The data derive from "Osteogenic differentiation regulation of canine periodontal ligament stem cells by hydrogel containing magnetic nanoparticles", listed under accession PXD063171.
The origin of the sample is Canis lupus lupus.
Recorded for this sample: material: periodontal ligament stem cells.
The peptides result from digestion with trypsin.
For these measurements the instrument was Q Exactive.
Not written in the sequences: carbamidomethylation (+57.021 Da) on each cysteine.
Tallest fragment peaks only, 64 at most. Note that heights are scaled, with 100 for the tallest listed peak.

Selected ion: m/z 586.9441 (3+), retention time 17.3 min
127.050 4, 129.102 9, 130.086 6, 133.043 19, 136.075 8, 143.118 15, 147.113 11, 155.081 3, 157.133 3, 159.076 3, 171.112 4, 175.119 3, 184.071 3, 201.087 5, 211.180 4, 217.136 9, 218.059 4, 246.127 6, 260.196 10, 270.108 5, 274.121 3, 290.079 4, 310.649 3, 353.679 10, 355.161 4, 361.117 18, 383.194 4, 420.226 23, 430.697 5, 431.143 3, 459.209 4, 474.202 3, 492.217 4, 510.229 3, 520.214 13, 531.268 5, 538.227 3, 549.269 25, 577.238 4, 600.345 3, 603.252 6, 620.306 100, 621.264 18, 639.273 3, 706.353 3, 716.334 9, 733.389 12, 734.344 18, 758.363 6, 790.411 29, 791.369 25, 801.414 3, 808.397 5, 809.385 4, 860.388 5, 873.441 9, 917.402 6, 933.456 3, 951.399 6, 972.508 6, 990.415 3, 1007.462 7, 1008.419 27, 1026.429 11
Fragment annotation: 620.31: y5, 790.41: y7, 1008.42: b10-H2O, 549.27: y4, 791.37: b8-H2O, 420.23: y3, 133.04: immonium C(cam), 621.26: b6-H2O, 734.34: b7-H2O, 361.12: int(AEC), 143.12: int(LG-CO), 520.21: b5-H2O, 733.39: y6, 1026.43: b10, 147.11: y1, 260.20: y2, 129.10: y1-H2O, 1007.46: y9, 951.40: b9-H2O, 130.09: y1-NH3, 246.13: int(CL-CO), 201.09: int(AE), 218.06: int(GC), 290.08: int(EC), 171.11: int(LG), 538.23: b5, 639.27: b6, 474.20: int(IAEC), 159.08: a2, 274.12: int(CL), 510.23: a5
Peptide call: EGDVHTLGCGIAECLK
Certainty: 99%
Molecular formula: C72H119N21O26S2; Precursor error: +1.6 ppm; Matched intensity: 74%; Bond coverage: 10 of 15; Order not fixed by the main ion series: E1-H5, G8-C9